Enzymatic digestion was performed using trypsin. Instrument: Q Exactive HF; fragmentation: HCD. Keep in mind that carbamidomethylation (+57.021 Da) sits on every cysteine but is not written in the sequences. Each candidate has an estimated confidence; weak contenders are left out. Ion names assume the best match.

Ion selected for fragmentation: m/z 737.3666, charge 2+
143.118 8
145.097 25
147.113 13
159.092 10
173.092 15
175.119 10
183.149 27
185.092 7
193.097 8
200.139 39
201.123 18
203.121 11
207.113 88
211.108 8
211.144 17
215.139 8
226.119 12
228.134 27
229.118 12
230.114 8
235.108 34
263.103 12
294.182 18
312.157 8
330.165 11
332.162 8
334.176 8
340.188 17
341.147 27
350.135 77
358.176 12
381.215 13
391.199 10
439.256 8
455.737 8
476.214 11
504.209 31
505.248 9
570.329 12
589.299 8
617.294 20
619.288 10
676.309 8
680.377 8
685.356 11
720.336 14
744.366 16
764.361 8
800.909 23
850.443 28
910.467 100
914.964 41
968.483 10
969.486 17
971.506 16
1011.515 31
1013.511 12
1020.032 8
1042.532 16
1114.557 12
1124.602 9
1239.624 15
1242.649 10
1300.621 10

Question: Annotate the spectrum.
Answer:
mz,ion
147.113,y1
294.182,y2
570.329,y4
685.356,y5
910.467,y7
455.737,y7++
1011.515,y8
1124.602,y9
1239.624,y10
235.108,b2
350.135,b3
207.113,a2
312.157,DLT-H2O internal
330.165,DLT internal
341.147,PQD internal
504.209,PQDY internal
617.294,PQDYI internal
764.361,PQDYIF internal

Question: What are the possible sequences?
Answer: {"SFDLTPQDYIFK": "99%"}

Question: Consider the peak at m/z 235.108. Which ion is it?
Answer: The ion b2 gives the peak at m/z 235.108; it corresponds to the first 2 residues (SF), charge 1+.

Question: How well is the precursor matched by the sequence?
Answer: Expected m/z 737.3666; deviation -0.1 ppm.

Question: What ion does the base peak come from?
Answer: m/z: 910.467 | Ion: y7 | Description: the last 7 residues (PQDYIFK), charge 1+